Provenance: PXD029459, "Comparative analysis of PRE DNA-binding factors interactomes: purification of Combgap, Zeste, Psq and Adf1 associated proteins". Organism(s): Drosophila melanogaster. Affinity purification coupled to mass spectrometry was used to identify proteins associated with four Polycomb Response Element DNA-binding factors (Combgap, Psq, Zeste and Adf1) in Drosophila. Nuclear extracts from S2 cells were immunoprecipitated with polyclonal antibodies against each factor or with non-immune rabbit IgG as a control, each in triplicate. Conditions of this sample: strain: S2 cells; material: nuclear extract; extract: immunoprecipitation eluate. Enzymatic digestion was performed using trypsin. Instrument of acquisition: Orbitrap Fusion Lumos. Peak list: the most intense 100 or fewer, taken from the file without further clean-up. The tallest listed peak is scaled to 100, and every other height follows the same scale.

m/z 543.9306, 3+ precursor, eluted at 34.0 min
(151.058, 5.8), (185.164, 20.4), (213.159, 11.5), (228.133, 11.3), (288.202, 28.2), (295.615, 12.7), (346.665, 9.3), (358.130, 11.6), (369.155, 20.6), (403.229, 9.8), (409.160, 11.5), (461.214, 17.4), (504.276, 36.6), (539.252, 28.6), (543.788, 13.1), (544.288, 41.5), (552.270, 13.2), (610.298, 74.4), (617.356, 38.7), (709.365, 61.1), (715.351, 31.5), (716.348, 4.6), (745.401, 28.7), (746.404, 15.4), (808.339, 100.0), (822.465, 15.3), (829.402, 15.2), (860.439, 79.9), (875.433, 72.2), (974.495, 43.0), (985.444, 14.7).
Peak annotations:
539.252 → y4
610.298 → y5
709.365 → y6
295.615 → b5(2+)
369.155 → b6(2+)
808.339 → b7
461.214 → b8(2+)
346.665 → y6-17(2+)
First choice: HAHDEFAIVANSYR (prob. 0.90)
Mods: none; Formula: C72H104N22O22; Theoretical neutral mass: 1628.7696 Da; Precursor error: +0.3 ppm; Matched intensity: 36%; Bonds covered: 6 of 13; From protein: GH11935p (Ostgamma, Q8SY53); Residues: 89-102